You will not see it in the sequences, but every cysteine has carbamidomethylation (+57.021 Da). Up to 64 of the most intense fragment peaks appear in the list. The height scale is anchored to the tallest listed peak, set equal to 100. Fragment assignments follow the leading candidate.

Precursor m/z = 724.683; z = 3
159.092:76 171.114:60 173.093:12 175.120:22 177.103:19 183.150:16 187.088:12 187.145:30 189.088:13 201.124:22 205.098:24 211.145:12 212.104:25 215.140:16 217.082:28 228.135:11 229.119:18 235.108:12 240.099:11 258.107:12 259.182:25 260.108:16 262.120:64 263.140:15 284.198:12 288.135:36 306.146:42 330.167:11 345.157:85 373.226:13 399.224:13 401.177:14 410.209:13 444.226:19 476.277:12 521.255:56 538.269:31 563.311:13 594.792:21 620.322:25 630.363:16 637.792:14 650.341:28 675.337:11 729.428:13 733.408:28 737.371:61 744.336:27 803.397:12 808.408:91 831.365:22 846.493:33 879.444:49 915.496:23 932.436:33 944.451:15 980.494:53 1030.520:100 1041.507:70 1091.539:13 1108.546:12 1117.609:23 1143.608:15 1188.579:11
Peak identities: 476.277 (y4); 563.311 (y5); 650.341 (y6); 737.371 (y7); 808.408 (y8); 879.444 (y9); 980.494 (y10); 171.114 (b2); 284.198 (b3); 399.224 (b4); 675.337 (b6); 803.397 (b7); 932.436 (b8); 330.167 (internal SLE)
Possible peptides:
#1 VALDFEQEMETAASSSSLEK | probable
Modifications: none
Calculated mass: 2170.9940 Da
Matched intensity: 26%
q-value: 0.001
Species: Nematostella vectensis
Measured neutral mass: 2171.027 Da
Specificity: one end was not made by the enzyme
Stretches of unproven order: V1-A2, F5-E6, M9-E10, S17-K20

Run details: Species: Nematostella vectensis. Conditions of this sample: material: whole polyps (3 females pooled); strain: North Carolina population; treatment: control (20 °C, normal conditions). The protein sample was treated with trypsin for digestion. The peptide ions were fragmented by HCD; the mass spectrometer was Q Exactive.